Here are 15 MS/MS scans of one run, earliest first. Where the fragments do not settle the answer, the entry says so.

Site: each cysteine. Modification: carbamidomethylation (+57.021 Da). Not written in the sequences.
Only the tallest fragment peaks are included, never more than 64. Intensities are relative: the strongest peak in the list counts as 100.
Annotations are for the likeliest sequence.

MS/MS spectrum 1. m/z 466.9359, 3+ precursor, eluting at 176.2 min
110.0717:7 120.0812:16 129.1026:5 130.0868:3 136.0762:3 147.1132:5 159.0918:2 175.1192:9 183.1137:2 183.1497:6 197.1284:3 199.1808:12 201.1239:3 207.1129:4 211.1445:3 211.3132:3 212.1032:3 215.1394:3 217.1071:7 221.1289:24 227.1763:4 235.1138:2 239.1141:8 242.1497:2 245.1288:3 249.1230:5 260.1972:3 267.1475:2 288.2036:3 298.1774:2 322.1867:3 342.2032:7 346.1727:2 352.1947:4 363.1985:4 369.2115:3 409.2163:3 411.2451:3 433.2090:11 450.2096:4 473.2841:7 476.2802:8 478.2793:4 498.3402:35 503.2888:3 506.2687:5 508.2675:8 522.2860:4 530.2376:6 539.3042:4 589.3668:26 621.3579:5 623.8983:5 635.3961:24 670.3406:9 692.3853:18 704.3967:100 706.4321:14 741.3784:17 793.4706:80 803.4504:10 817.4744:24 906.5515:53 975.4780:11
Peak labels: {"y1+ +R": 175.1192, "y2+ +I": 288.2036, "y4+ +PL": 498.3402, "y5+ +H": 635.3961, "y6+ +A": 706.4321, "y7+ +S": 793.4706, "y8+ +L": 906.5515, "b2+ +TF": 249.1230, "a2+": 221.1289, "int(PLS)": 298.1774, "int(PLSA)": 369.2115, "int(LSAH)": 409.2163, "int(PLSAH)": 506.2687, "immonium H": 110.0717, "immonium F": 120.0812}
Leading candidate: TFFPLSAHPLIR
Confidence in the match: near certain

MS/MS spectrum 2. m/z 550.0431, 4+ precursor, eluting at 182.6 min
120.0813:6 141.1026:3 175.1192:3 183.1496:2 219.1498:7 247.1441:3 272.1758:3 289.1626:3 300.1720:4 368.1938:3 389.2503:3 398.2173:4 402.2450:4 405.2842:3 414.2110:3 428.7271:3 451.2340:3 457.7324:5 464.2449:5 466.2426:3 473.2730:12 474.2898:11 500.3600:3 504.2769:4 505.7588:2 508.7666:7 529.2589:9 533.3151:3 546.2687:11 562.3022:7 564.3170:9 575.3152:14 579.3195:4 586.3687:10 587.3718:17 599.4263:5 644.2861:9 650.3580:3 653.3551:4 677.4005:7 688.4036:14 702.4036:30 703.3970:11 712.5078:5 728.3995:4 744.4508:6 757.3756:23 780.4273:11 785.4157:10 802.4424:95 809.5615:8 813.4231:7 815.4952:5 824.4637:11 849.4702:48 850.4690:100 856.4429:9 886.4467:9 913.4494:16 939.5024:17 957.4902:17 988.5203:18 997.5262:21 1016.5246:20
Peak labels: {"y3+ +HNK": 398.2173, "y4+ +M": 529.2589, "y5+ +D": 644.2861, "y6+ +L": 757.3756, "y7+ +V": 856.4429, "y7++": 428.7271, "y8+ +T": 957.4902, "b9++": 466.2426, "b4-H2O+": 368.1938, "b6-H2O+": 562.3022, "b9-H2O+": 913.4494, "b9-NH3++": 457.7324, "b10-H2O++": 505.7588}
Leading candidate: QSGLPPHVDPIVTVLDMHNK
Confidence in the match: very likely

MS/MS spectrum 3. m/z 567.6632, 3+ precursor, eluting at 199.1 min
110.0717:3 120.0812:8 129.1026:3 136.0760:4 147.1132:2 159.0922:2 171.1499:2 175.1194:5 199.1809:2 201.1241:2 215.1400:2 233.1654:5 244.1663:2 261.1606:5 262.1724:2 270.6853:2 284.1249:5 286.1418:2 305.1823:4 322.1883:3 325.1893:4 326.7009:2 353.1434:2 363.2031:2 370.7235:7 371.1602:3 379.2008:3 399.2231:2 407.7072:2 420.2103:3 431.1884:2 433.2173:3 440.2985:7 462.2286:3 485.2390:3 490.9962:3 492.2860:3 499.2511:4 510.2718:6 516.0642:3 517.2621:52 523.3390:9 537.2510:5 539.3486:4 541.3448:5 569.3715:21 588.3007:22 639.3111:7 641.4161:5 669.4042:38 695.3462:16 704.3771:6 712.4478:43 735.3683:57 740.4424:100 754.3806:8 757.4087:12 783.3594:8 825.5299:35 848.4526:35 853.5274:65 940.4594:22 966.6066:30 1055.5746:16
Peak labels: {"y1+ +K": 147.1132, "y3+ +AS": 305.1823, "y4+ +D": 420.2103, "y5+ +P": 517.2621, "y6+ +A": 588.3007, "y7+ +F": 735.3683, "y8+ +L": 848.4526, "b4+": 440.2985, "b5+ +T": 541.3448, "b6+ +Q": 669.4042, "b7+ +A": 740.4424, "b7++": 370.7235, "b8+ +L": 853.5274, "b9+ +L": 966.6066, "y1-H2O+": 129.1026, "y5-H2O+": 499.2511, "y6-NH3++": 286.1418, "b5-H2O+": 523.3390, "b5-H2O++": 262.1724, "a7+": 712.4478, "a8+": 825.5299, "int(LT)": 215.1400, "int(LF-CO)": 233.1654, "int(LF)": 261.1606, "int(APD)": 284.1249, "immonium F": 120.0812}
Leading candidate: RGLLTQALLFAPDASK
Confidence in the match: near certain

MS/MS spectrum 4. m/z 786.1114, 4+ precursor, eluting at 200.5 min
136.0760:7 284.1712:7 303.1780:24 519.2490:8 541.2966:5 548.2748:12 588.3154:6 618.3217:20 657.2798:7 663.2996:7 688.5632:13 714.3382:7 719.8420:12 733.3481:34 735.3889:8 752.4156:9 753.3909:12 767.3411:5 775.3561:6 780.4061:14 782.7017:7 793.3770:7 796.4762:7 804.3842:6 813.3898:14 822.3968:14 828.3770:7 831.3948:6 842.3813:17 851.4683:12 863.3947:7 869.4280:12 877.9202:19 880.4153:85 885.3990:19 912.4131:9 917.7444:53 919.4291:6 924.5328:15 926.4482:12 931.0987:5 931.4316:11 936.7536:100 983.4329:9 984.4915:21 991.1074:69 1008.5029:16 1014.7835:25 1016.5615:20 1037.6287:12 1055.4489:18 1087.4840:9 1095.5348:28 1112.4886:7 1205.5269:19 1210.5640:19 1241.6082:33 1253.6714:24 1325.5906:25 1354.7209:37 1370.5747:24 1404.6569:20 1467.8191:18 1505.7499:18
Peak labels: {"y2+ +QR": 303.1780, "y4+ +TD": 519.2490, "y5+ +V": 618.3217, "y6+ +D": 733.3481, "y7+ +F": 880.4153, "y8+ +K": 1008.5029, "y9+ +S": 1095.5348, "y9++": 548.2748, "y10+ +D": 1210.5640, "y11+ +D": 1325.5906, "y11++": 663.2996, "y12++ +L": 719.8420, "y21+++": 842.3813, "y22+++ +E": 885.3990, "y23+++ +P": 917.7444, "y24+++ +G": 936.7536, "y25+++ +Y": 991.1074, "y26+++ +A": 1014.7835, "y7-NH3+": 863.3947, "y13-H2O++": 775.3561, "immonium Y": 136.0760}
Leading candidate: VAYGPEDEAREVEEELDDSKFDVTDQR
Confidence in the match: near certain

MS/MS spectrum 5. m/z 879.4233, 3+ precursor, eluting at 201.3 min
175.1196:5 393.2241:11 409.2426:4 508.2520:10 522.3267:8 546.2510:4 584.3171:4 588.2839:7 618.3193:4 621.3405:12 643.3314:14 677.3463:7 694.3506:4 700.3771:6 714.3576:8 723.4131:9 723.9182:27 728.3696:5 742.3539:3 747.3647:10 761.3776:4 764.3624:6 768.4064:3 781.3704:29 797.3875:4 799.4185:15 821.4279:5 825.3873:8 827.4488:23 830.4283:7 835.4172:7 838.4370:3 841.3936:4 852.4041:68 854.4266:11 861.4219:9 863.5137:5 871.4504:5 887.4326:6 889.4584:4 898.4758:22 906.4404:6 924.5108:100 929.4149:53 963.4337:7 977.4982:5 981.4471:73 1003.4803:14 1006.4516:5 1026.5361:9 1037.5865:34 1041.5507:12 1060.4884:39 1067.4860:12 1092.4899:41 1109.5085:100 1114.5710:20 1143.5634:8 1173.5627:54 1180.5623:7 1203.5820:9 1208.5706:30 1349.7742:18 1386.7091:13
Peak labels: {"y1+ +R": 175.1196, "y3+ +FA": 393.2241, "y4+ +D": 508.2520, "y5+ +L": 621.3405, "y6+ +C": 781.3704, "y7+ +A": 852.4041, "y8+ +E": 981.4471, "y9+ +Q": 1109.5085, "y10+ +V": 1208.5706, "b6+": 714.3576, "b7+ +I": 827.4488, "b8+ +A": 898.4758, "b9+ +Q": 1026.5361, "y8-H2O+": 963.4337, "y9-NH3+": 1092.4899, "y9-H2O++": 546.2510}
Leading candidate: VKGWDQIAQDTDAVQEACLDFAR
Confidence in the match: near certain

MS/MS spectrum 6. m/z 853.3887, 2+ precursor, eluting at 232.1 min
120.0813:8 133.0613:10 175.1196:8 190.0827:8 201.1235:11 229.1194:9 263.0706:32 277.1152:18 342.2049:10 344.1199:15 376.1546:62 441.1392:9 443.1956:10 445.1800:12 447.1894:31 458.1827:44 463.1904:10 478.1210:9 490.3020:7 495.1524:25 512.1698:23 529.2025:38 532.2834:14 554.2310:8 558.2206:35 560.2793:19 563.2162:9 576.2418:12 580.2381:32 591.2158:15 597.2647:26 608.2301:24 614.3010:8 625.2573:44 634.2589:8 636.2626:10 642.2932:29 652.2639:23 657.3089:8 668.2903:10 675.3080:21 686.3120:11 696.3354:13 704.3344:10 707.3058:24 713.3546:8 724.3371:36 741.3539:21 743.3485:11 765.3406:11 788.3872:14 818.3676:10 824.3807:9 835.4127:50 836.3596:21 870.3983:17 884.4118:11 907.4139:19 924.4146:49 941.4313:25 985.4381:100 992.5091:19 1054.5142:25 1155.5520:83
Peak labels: {"y1+ +N": 133.0613, "y2+ +G": 190.0827, "y3+ +S": 277.1152, "y6+ +M[Oxidation]DL": 652.2639, "y7+ +I": 765.3406, "b5+": 529.2025, "b6+ +I": 642.2932, "b7+ +V": 741.3539, "b8+ +E": 870.3983, "b9+ +A": 941.4313, "b10+ +I": 1054.5142, "y6-H2O+": 634.2589, "y8-H2O+": 818.3676, "b5-NH3+": 512.1698, "b6-NH3+": 625.2573, "b9-NH3+": 924.4146, "int(IVE)": 342.2049, "int(NND)": 344.1199, "int(IM[Oxidation]D)": 376.1546, "int(AIM[Oxidation]D)": 447.1894, "int(M[Oxidation]DLS)": 463.1904}
Leading candidate: ANNNDIVEAIM[Oxidation]DLSGN
Confidence in the match: near certain

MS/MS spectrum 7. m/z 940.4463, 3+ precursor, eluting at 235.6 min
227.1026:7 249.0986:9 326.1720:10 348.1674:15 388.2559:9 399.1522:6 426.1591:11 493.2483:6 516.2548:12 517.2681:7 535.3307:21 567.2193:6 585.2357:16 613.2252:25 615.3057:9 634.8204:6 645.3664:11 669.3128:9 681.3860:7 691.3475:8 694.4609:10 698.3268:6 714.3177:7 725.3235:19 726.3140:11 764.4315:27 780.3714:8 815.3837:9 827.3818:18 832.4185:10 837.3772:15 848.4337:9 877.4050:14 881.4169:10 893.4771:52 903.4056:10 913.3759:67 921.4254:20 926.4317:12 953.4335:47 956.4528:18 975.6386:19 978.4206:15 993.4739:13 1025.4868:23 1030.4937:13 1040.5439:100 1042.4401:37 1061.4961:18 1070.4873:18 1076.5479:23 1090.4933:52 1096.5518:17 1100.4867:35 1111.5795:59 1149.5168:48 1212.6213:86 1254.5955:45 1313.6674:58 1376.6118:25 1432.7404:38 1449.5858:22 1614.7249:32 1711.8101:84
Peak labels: {"y4+": 388.2559, "y5+ +F": 535.3307, "y7+ +TQ": 764.4315, "y8+ +E": 893.4771, "y9+ +F": 1040.5439, "y10+ +A": 1111.5795, "y11+ +T": 1212.6213, "y12+ +T": 1313.6674, "y16+": 1711.8101, "y19-NH3++": 1030.4937, "b4-H2O+": 426.1591, "b5-NH3+": 613.2252, "b6-H2O+": 725.3235, "b6-NH3+": 726.3140, "b8-H2O+": 953.4335, "b9-H2O+": 1090.4933, "int(PDAD)": 399.1522}
Leading candidate: QAEDWLLDHPDADTTAFETQFGALK
Confidence in the match: very likely

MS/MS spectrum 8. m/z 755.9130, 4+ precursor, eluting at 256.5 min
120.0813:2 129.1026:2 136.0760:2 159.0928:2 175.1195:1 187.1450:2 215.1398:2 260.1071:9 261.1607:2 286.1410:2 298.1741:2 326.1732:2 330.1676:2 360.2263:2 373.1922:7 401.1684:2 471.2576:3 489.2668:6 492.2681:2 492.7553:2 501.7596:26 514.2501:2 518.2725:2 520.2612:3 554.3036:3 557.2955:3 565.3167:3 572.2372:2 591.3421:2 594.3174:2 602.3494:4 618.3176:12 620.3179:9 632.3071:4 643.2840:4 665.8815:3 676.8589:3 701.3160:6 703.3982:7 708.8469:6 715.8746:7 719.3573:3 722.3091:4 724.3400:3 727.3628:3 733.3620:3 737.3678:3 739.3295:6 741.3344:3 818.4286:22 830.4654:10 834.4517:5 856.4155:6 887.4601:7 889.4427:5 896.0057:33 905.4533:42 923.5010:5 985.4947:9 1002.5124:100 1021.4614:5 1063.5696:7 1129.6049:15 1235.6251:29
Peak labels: {"y3+ +NVK": 360.2263, "y4+ +E": 489.2668, "y5+ +I": 602.3494, "y6+ +T": 703.3982, "y7+ +D": 818.4286, "y8+ +S": 905.4533, "y9+ +P": 1002.5124, "y9++": 501.7596, "y16++": 887.4601, "y23+++": 834.4517, "b2+ +MQ": 260.1071, "b3+ +I": 373.1922, "b4+ +F": 520.2612, "b16++": 896.0057, "y1-H2O+": 129.1026, "y4-H2O+": 471.2576, "y9-NH3+": 985.4947, "y9-H2O++": 492.7553, "b7-H2O+": 830.4654, "b12-H2O++": 665.8815, "a4+": 492.2681, "int(TL-CO)": 187.1450, "int(TL)": 215.1398, "int(IF)": 261.1607, "int(VEP)": 326.1732, "int(TLD)": 330.1676, "int(PSDT)": 401.1684, "int(PSDTI)": 514.2501, "immonium F": 120.0813}
Leading candidate: MQIFVKTLTGKTITLDVEPSDTIENVK
Confidence in the match: very likely

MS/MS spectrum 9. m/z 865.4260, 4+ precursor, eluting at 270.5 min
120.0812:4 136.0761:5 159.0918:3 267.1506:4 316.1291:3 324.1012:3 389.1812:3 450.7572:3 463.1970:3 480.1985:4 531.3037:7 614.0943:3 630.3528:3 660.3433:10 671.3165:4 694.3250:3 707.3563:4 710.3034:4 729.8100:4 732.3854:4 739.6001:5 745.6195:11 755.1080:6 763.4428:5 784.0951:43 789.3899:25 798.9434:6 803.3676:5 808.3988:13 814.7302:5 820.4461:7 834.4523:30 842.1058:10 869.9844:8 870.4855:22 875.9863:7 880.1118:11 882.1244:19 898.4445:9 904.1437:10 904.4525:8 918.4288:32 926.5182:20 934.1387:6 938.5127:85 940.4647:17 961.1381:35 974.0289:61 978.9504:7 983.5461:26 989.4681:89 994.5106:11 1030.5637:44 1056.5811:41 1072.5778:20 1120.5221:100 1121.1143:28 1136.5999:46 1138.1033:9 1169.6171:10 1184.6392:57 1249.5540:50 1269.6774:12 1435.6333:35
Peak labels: {"y16++": 798.9434, "y17++ +A": 834.4523, "y18++ +A": 869.9844, "y19++ +H": 938.5127, "y20++ +A": 974.0289, "y21++ +L": 1030.5637, "y23++ +MM[Oxidation]": 1169.6171, "b4+": 480.1985, "immonium Y": 136.0761}
Leading candidate: GVYCVGDANGQMM[Oxidation]LAHAASAQAVAAVETIAGRPR
Confidence in the match: long shot
Alternative assignments: GVYCVGDANGQM[Oxidation]MLAHAASAQAVAAVETIAGRPR [long shot]
Localization is not certain.

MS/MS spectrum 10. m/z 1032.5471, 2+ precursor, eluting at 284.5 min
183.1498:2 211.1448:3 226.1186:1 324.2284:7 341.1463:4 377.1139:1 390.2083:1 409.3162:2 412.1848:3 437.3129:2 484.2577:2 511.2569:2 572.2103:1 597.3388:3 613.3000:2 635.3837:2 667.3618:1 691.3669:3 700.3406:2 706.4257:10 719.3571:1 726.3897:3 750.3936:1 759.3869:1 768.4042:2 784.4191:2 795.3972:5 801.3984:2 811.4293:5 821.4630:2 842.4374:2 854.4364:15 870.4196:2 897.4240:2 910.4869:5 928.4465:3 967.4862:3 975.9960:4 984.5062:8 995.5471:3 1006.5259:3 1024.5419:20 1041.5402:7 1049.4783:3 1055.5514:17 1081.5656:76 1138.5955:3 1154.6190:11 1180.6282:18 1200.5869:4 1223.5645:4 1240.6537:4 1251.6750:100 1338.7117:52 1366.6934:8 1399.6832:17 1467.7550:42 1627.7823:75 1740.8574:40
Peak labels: {"y5+": 635.3837, "y6+ +A": 706.4257, "y7+ +D": 821.4630, "y8+ +Y": 984.5062, "y9+ +A": 1055.5514, "y10+ +V": 1154.6190, "y11+ +P": 1251.6750, "y12+ +S": 1338.7117, "y13+ +E": 1467.7550, "y14+ +C": 1627.7823, "y15+ +L": 1740.8574, "y17++ +PL": 975.9960, "b2+ +LP": 211.1448, "b3+ +L": 324.2284, "b4+ +L": 437.3129, "b5+ +C": 597.3388, "b6+ +E": 726.3897, "b8+ +SP": 910.4869, "y8-NH3+": 967.4862, "b7-H2O+": 795.3972, "a2+": 183.1498, "a4+": 409.3162, "int(CES)": 377.1139, "int(PLLC)": 484.2577, "int(PLLCE)": 613.3000}
Leading candidate: LPLLCESPVAYDAFVLTR
Confidence in the match: near certain

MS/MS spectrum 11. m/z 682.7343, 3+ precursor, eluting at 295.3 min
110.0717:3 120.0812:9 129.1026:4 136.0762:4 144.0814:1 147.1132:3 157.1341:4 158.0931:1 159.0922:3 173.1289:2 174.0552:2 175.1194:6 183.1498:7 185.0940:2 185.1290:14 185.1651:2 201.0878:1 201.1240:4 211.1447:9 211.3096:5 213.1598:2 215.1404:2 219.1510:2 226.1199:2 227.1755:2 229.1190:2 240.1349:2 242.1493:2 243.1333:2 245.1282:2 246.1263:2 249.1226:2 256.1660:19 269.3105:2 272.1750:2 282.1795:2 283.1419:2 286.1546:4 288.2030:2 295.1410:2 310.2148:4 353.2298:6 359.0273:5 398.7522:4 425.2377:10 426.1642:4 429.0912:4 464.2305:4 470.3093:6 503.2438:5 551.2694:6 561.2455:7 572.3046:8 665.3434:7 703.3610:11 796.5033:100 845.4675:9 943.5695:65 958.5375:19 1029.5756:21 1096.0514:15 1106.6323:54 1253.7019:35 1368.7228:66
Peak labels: {"y1+ +R": 175.1194, "y4+ +PVV": 470.3093, "y7+ +PTK": 796.5033, "y7++": 398.7522, "y8+ +F": 943.5695, "y9+ +Y": 1106.6323, "y10+ +F": 1253.7019, "y11+ +D": 1368.7228, "b2+ +LA": 185.1290, "b3+ +A": 256.1660, "y1-NH3+": 158.0931, "y17-NH3++": 958.5375, "a2+": 157.1341, "int(LP-CO)": 183.1498, "int(LV-CO)": 185.1651, "int(LP)": 211.1447, "int(LV)": 213.1598, "int(FP)": 245.1282, "int(ALP)": 282.1795, "int(PLV)": 310.2148, "int(PLVD)": 425.2377, "int(DFY)": 426.1642, "int(PLVDF)": 572.3046, "immonium F": 120.0812, "immonium Y": 136.0762}
Leading candidate: LAALPLVDFYFPTKPVVR
Confidence in the match: near certain

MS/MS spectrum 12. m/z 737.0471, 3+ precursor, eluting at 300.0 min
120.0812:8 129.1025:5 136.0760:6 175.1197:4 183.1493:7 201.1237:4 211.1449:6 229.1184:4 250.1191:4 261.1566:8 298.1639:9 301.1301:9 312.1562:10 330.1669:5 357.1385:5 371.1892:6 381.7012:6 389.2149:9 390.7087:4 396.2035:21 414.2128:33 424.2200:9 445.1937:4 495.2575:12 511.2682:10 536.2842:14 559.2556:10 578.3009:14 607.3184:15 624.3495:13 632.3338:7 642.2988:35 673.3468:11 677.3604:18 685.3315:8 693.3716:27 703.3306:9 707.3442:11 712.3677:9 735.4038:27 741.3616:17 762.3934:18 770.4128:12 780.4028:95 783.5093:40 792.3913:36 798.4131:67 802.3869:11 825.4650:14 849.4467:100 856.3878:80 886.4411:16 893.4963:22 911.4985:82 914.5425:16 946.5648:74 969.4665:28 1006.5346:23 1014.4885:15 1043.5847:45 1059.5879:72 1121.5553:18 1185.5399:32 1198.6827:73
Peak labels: {"y2+ +NK": 261.1566, "y3+ +Y": 424.2200, "y4+ +A": 495.2575, "y5+ +M[Oxidation]": 642.2988, "y6+ +V": 741.3616, "y6++": 371.1892, "y7+ +D": 856.3878, "y8+ +L": 969.4665, "y10+ +DT": 1185.5399, "b2+ +HY": 301.1301, "b3+ +L": 414.2128, "b4+ +P": 511.2682, "b5+ +L": 624.3495, "b7+ +SS": 798.4131, "b8+ +I": 911.4985, "y1-H2O+": 129.1025, "y6-CH4SO+": 677.3604, "y7-CH4SO+": 792.3913, "y10-CH4SO+": 1121.5553, "b3-H2O+": 396.2035, "b6-H2O+": 693.3716, "b7-H2O+": 780.4028, "b7-H2O++": 390.7087, "b8-H2O+": 893.4963, "int(LP-CO)": 183.1493, "int(LS)": 201.1237, "int(LP)": 211.1449, "int(LD)": 229.1184, "int(LDT-H2O)": 312.1562, "int(LDT)": 330.1669, "int(DTLD)": 445.1937, "immonium Y": 136.0760}
Leading candidate: HYLPLSSILDTLDVM[Oxidation]AYNK
Confidence in the match: near certain

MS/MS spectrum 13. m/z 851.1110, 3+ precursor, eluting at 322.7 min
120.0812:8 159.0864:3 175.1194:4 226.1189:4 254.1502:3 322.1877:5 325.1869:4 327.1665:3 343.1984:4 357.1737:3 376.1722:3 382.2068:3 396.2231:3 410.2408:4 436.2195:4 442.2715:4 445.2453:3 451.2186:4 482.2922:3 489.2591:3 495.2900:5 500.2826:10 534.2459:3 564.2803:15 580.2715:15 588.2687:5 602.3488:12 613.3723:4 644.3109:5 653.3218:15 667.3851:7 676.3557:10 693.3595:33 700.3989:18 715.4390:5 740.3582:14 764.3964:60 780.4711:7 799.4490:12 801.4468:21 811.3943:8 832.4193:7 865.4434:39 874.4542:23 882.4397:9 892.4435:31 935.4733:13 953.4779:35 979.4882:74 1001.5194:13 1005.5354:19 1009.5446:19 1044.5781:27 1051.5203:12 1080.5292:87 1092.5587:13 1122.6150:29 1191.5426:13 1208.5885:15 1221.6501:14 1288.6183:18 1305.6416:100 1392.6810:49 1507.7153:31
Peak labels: {"y1+ +R": 175.1194, "y2+ +F": 322.1877, "y3++ +E": 226.1189, "y4+ +E": 580.2715, "y5+ +L": 693.3595, "y6+ +A": 764.3964, "y7+ +Q": 892.4435, "y8+ +S": 979.4882, "y9+ +T": 1080.5292, "y10+ +Q": 1208.5885, "y11+ +P": 1305.6416, "y11++": 653.3218, "y12+ +S": 1392.6810, "y13+ +D": 1507.7153, "b5+": 442.2715, "y7-H2O+": 874.4542, "y11-NH3+": 1288.6183, "y11-H2O++": 644.3109, "b6-H2O+": 495.2900, "b9-H2O+": 780.4711, "int(PQT)": 327.1665, "int(ASLA)": 343.1984, "immonium F": 120.0812}
Leading candidate: VASLAALTAFVDSPQTSQALEEFR
Confidence in the match: near certain

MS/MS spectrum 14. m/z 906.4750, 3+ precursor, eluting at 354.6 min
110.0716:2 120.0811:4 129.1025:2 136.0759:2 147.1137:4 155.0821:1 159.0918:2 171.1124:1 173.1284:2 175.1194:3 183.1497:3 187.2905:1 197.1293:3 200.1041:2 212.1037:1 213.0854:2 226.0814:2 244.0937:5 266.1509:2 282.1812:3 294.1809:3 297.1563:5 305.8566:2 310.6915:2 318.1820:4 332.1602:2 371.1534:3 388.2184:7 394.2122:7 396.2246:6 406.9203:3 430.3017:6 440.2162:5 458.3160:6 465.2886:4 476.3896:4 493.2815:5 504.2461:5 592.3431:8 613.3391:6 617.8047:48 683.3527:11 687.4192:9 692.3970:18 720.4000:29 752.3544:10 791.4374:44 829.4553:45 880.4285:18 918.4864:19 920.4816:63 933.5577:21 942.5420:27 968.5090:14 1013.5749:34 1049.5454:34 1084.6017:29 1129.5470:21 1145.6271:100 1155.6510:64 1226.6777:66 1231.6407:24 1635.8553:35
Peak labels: {"y1+ +K": 147.1137, "y4+ +GLL": 430.3017, "y6+ +FD": 692.3970, "y7+ +H": 829.4553, "y8+ +L": 942.5420, "y9+ +A": 1013.5749, "y11+ +AA": 1155.6510, "y12+ +A": 1226.6777, "y1-H2O+": 129.1025, "int(GAA)": 200.1041, "int(APP)": 266.1509, "int(PAQ)": 297.1563, "int(PAQV)": 396.2246, "int(PPAQVV)": 592.3431, "immonium H": 110.0716, "immonium F": 120.0811, "immonium W": 159.0918}
Leading candidate: WAPPAQVVGAAEENAAAAALHFDGLLK
Confidence in the match: very likely

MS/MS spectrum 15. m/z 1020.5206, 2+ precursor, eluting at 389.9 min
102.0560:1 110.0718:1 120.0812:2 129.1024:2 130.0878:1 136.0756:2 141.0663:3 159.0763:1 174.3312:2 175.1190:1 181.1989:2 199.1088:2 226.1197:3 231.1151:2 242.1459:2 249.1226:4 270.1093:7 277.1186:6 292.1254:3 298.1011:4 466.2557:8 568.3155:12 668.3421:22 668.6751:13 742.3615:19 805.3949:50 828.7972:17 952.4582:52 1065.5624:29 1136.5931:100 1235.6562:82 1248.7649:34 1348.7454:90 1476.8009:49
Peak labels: {"y5+": 668.3421, "y6+ +H": 805.3949, "y7+ +F": 952.4582, "y8+ +L": 1065.5624, "y9+ +A": 1136.5931, "y10+ +V": 1235.6562, "y11+ +L": 1348.7454, "y13+ +GA": 1476.8009, "b2+ +GT": 159.0763, "y1-H2O+": 129.1024, "y1-NH3+": 130.0878, "b2-H2O+": 141.0663, "b3-H2O+": 270.1093, "int(FT)": 249.1226, "int(EF)": 277.1186, "immonium E": 102.0560, "immonium H": 110.0718, "immonium F": 120.0812}
Leading candidate: GTEFEGALVALFHCLFTK
Confidence in the match: near certain

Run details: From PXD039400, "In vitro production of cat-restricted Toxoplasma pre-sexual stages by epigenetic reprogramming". The study covers Homo sapiens and Toxoplasma gondii RH. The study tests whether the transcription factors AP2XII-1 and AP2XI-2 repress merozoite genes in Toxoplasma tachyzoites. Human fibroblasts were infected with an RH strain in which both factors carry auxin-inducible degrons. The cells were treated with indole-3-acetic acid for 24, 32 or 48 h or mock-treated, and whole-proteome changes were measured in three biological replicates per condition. Sample details: strain: RH AP2XII-1 mAID / AP2XI-2 mAID; material: infected human foreskin fibroblast cells; genotype: AP2XII-1 and AP2XI-2 conditional double knockdown (auxin-inducible degron); treatment: indole-3-acetic acid (AP2 depletion); time: 48 h; medium: DMEM with 10% fetal bovine serum. The peptides result from digestion with trypsin. Measured on Q Exactive HF.